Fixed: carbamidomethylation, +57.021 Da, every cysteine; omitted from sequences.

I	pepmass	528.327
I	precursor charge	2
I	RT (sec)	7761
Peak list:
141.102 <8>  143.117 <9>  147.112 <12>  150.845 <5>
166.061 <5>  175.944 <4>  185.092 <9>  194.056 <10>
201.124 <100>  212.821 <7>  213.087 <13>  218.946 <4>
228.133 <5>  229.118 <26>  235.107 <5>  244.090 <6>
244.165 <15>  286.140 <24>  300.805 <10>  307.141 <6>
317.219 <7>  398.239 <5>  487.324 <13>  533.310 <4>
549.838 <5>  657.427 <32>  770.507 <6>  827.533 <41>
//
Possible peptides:
* DLGLGLGLGLK - 99%
Monoisotopic mass: 1054.6386 Da
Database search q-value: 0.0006
Protein: RNA-binding protein 42 (Rbm42, Q6AXT7)
Taxon: Rattus norvegicus
Neutral mass: 1054.639 Da
Residues the ladder does not order: D1-L2, G5-L6, G7-L8, G9-L10
Annotation: 147.11 = y_1, 201.12 = a_2, 228.13 = int. GLG, 229.12 = b_2, 244.17 = y_5++, 286.14 = b_3, 317.22 = y_3, 487.32 = y_5, 657.43 = y_7, 770.51 = y_8, 827.53 = y_9

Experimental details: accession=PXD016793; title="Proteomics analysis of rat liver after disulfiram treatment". Sampled organism(s): Rattus norvegicus. The sample: strain: Sprague-Dawley; material: liver; treatment: none (standard diet alone); dose: 0 mg/kg body weight; medium: standard diet; time: 12 weeks. Protease: trypsin. For these measurements the instrument was Q Exactive and fragmentation was done by HCD.